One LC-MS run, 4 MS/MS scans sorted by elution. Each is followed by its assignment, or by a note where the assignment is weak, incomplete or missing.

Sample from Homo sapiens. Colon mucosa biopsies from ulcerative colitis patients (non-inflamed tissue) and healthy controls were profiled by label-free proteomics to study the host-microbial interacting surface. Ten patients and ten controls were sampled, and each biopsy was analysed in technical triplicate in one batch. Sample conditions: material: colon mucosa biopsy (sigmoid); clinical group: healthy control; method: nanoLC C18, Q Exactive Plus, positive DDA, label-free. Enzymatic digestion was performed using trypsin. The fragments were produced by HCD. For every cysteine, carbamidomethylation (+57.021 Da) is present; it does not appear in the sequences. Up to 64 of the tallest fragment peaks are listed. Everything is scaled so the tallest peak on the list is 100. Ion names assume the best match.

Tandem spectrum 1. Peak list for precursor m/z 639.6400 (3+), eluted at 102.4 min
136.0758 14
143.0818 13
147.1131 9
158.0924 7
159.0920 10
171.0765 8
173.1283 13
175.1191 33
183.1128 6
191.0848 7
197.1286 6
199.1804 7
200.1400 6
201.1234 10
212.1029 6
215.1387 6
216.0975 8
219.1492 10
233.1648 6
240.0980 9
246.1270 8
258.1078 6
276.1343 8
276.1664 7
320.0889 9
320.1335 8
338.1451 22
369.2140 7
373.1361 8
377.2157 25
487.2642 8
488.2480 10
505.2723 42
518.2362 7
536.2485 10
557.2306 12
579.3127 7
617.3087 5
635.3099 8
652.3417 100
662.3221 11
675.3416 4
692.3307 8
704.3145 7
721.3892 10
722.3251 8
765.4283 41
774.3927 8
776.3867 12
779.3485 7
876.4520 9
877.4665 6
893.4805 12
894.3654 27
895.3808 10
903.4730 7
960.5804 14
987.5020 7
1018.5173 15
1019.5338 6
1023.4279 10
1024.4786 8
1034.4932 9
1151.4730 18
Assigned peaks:
158.0924  y1-17
159.0920  immonium W
175.1191  y1
240.0980  int. EQ-18
258.1078  int. EQ
276.1343  int. FQ
276.1664  y2
320.1335  b3-18
338.1451  b3
373.1361  int. DEQ
377.2157  y3
487.2642  y4-18
488.2480  y4-17
505.2723  y4
518.2362  b5-18
536.2485  b5
635.3099  y5-17
652.3417  y5
704.3145  b6-18
722.3251  b6
765.4283  y6
779.3485  b7
876.4520  y7-17
893.4805  y7
894.3654  b8
1023.4279  b9
1151.4730  b10
Leading candidate: AEHPTWGDEQLFQTTR at M+1 (0.90)
Intensity explained: 60% | Protein match: Prostaglandin G/H synthase 1 (PTGS1, P23219) | Position in protein: 317-332

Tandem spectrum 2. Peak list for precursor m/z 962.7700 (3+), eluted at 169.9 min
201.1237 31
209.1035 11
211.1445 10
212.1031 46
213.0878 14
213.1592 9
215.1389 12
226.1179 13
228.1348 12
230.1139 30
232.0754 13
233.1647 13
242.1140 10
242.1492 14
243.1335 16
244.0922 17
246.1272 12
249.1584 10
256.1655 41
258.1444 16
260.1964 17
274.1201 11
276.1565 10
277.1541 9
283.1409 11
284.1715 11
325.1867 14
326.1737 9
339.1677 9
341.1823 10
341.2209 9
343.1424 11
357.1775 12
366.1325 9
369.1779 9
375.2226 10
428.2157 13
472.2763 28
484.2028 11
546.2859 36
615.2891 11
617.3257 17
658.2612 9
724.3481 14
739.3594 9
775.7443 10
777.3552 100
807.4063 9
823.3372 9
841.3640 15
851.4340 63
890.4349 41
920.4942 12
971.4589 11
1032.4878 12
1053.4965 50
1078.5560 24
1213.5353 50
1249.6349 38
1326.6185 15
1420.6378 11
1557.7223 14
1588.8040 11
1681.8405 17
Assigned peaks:
215.1389  a2
243.1335  b2
258.1444  y2-18
276.1565  y2
339.1677  b3-18
357.1775  b3
375.2226  y3
546.2859  y5
617.3257  y6
658.2612  b6
777.3552  y7
841.3640  b8-17
890.4349  y8
971.4589  b9
1053.4965  y9
1213.5353  y10
1326.6185  y11
Leading candidate: LENEGDSLLQTQ[Deamidated]ACLCYICAGNVEK (0.50) or LENEGDSLLQ[Deamidated]TQACLCYICAGNVEK (0.40) or LENEGDSLLQTQACLCYICAGNVEK at M+1 (0.10)
Protein match: Protein transport protein Sec31A (SEC31A, O94979) | Position in protein: 676-700

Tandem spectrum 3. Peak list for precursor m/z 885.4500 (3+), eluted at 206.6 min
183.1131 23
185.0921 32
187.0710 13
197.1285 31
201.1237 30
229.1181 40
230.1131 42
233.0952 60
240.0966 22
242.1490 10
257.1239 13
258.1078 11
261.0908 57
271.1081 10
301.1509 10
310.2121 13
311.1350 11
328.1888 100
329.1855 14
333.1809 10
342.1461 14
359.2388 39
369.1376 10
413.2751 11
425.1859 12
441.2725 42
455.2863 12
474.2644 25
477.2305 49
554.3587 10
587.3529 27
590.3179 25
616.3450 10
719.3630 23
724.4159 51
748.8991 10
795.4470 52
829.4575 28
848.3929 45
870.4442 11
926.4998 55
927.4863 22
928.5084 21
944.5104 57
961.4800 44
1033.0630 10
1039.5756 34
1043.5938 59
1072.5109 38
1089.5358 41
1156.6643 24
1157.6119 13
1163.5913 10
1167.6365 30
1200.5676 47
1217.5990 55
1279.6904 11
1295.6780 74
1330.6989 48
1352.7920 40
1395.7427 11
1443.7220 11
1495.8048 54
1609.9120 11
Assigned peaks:
233.0952  a2
261.0908  b2
301.1509  int. TQA
329.1855  int. VTQ
342.1461  b3-18
359.2388  y3
474.2644  y4
587.3529  y5
724.4159  y6
795.4470  y7
926.4998  y8
1033.0630  y18^2+
1039.5756  y9
1167.6365  y10
1295.6780  y11
1495.8048  y13
Leading candidate: EMVTQAQQEITVQQLMAHLDAIR at M+1 (0.40) or EMVTQ[Deamidated]AQQEITVQQLMAHLDAIR (0.25) or EMVTQAQQ[Deamidated]EITVQQLMAHLDAIR (0.10) or EMVTQAQ[Deamidated]QEITVQQLMAHLDAIR (0.10)
Protein match: Coiled-coil domain-containing protein 90B, mitochondrial (CCDC90B, Q9GZT6) | Position in protein: 101-123

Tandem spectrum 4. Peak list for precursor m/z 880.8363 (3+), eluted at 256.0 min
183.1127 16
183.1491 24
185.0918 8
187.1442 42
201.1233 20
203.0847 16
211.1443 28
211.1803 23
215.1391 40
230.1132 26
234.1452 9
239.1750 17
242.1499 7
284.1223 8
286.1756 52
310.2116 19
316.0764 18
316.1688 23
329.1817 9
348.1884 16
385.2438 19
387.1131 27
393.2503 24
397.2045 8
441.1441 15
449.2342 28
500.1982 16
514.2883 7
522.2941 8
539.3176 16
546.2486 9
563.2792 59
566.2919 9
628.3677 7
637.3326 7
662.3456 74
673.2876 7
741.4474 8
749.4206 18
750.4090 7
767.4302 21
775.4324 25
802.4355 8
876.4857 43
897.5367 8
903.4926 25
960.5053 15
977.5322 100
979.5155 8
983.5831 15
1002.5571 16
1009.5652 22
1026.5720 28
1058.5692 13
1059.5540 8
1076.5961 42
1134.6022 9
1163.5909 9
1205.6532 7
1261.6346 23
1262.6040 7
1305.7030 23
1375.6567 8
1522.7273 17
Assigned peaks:
183.1127  int. VT-18
183.1491  int. PL-28
187.1442  a2
201.1233  int. VT
211.1443  int. PL
215.1391  b2
230.1132  int. TQ
234.1452  y2
286.1756  b3
310.2116  int. PLV
329.1817  int. VTQ
348.1884  y3
385.2438  b4
449.2342  y4
514.2883  b5
539.3176  int. PLVTQ
546.2486  y5-17
563.2792  y5
662.3456  y6
767.4302  b7-17
775.4324  y7
876.4857  y8
897.5367  b8
960.5053  y9-17
977.5322  y9
1009.5652  b9-17
1026.5720  b9
1076.5961  y10
1305.7030  y12
Leading candidate: TLAVER[Deamidated]LLEPLVTQVTTLVNTNSK (0.95)
Intensity explained: 65% | Protein match: Catenin alpha-1 (CTNNA1, P35221) | Position in protein: 22-45